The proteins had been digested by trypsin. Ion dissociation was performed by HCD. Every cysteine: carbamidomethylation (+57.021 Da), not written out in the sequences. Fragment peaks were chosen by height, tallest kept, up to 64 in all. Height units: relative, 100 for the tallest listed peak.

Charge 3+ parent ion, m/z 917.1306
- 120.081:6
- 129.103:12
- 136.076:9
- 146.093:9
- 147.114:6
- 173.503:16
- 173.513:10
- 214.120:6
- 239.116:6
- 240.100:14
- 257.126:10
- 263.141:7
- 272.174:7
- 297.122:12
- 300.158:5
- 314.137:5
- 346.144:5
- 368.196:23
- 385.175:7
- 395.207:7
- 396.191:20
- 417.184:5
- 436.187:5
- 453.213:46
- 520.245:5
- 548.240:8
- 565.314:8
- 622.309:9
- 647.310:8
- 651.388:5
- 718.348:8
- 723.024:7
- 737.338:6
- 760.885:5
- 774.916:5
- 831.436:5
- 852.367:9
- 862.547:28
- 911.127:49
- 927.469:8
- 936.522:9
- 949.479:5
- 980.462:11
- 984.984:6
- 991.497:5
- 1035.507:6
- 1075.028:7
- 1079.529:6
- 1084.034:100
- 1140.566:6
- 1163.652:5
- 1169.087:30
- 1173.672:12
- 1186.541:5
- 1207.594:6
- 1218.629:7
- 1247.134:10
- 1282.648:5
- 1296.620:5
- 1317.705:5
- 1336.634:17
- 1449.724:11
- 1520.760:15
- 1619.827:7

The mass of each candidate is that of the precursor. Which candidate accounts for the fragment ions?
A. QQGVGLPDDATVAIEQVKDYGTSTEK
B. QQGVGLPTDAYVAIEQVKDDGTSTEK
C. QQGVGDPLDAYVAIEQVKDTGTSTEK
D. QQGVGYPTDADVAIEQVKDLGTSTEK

B = QQGVGLPTDAYVAIEQVKDDGTSTEK. Count of matched b and y ions: 9 for A, 21 for B, 7 for C and 8 for D.

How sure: high
Peak assignments:
y1-H2O	129.103
imm(Y)	136.076
y1	147.114
internal GVG	214.120
b2-H2O	239.116
b2-NH3	240.100
b2	257.126
internal YV	263.141
b3-NH3	297.122
internal PTD	314.137
internal PTDA	385.175
b4-H2O	395.207
b4-NH3	396.191
b5-NH3	453.213
internal PTDAY	548.240
b6-H2O	565.314
y6	622.309
internal PTDAYV	647.310
y7	737.338
y14^2	760.885
y8	852.367
parent-H2O^3	911.127
y17^2	927.469
b10-H2O	949.479
y9	980.462
y18^2	984.984
y19^2	1035.507
y20-H2O^2	1075.028
y10	1079.529
y20^2	1084.034
y21^2	1140.566
y22^2	1169.087
y11	1207.594
y23^2	1218.629
y24^2	1247.134
b13-H2O	1282.648
y12	1336.634
y13	1449.724
y14	1520.760
y15	1619.827